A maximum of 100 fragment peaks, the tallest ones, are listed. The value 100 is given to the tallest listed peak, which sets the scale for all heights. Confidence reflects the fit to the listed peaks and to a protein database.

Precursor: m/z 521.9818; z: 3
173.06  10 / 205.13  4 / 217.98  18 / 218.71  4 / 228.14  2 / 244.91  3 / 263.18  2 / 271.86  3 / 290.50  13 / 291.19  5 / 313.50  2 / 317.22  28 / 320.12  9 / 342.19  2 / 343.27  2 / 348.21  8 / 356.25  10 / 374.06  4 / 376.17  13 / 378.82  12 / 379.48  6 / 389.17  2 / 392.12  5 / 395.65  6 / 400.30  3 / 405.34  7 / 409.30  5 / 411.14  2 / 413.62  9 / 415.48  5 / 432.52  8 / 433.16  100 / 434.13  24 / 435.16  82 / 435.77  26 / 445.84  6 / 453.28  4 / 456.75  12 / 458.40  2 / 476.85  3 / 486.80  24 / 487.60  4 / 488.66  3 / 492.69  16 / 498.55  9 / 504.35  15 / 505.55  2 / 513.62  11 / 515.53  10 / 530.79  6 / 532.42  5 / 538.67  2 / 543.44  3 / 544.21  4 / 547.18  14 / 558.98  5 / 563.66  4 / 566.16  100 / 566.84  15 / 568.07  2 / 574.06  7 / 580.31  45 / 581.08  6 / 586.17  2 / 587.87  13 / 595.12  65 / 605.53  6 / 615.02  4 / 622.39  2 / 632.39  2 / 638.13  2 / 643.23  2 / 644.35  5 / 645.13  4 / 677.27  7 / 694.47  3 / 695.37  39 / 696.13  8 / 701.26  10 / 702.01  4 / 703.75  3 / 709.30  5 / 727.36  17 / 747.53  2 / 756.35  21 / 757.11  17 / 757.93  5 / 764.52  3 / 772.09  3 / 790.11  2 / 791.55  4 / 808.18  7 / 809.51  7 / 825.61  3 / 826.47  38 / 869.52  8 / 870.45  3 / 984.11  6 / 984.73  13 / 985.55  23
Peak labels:
- y1+, 376.17
- y2+, 433.16
- y3+, 580.31
- y4+, 695.37
- y4++, 348.21
- y9++, 632.39
- b4+, 643.23
- b5+, 756.35
- b5++, 378.82
- b6+, 869.52
- b6++, 435.16
- b7++, 492.69
- b8++, 566.16
- b9++, 595.12
- y4-H2O+, 677.27
- y2+ 13C, 434.13
- b6+ 13C, 870.45
Best candidate: [TMT6plex]-AGVWLIDFGK[TMT6plex] (prob. 99%)
Modified residues: a TMT 6/10/11-plex tag on the N-terminus and a TMT 6/10/11-plex tag on K10
Monoisotopic mass: 1562.9226 Da
Precursor error: +0.6 ppm
Explained intensity: 47%
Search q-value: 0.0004
Source protein: Inositol-trisphosphate 3-kinase A (ITPKA, P23677)
Organism: Homo sapiens
Neutral mass: 1562.924 Da
Order not shown by the fragments: G2-W4

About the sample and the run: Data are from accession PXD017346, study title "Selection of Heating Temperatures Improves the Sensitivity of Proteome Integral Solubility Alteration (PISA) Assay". Source organism: Homo sapiens. Recorded for this sample: material: cell line lysate. Cleavage enzyme: trypsin. Measured on Orbitrap Fusion (CID). MS2 resolution: low (0.5 m/z tolerance).